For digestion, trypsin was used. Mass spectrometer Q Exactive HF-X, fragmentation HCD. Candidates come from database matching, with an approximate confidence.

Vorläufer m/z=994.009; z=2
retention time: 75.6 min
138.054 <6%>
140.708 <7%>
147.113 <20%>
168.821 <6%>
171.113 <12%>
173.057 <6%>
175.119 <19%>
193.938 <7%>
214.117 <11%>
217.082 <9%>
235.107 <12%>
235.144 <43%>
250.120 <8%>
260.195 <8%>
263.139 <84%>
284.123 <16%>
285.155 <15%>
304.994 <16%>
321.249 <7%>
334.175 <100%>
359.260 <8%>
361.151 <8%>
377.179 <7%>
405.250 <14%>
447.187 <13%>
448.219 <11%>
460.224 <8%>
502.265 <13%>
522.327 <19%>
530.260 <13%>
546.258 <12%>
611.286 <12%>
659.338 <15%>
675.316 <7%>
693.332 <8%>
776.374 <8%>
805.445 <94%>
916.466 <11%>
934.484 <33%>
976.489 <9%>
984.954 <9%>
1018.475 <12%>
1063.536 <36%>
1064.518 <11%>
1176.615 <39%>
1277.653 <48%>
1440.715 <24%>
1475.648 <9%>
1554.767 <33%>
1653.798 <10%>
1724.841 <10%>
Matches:
1) VYAVNYTLEEPGEYVLK: confident
Modified residues: none | Formula: C93H139N19O29 | Bonds covered: 13 of 16 | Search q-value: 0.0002 | Observed mass: 1986.003 Da
Annotation:
b3 334.175
y7 805.445
b2 263.139
y11 1277.653
a2 235.144
y10 1176.615
y9 1063.536
y13 1554.767
y8 934.484
y12 1440.715
y1 147.113
y4 522.327
internal-EPG 284.123
internal-PGEYVL 659.338
internal-AVN 285.155
internal-PGEY 447.187
b5-NH3 530.260
internal-YA 235.107
internal-PGEYV 546.258
internal-AV 171.113
internal-YAVN 448.219
internal-VN 214.117
y8-H2O 916.466
y2 260.195
b6-NH3 693.332
y3 359.260
internal-VNY 377.179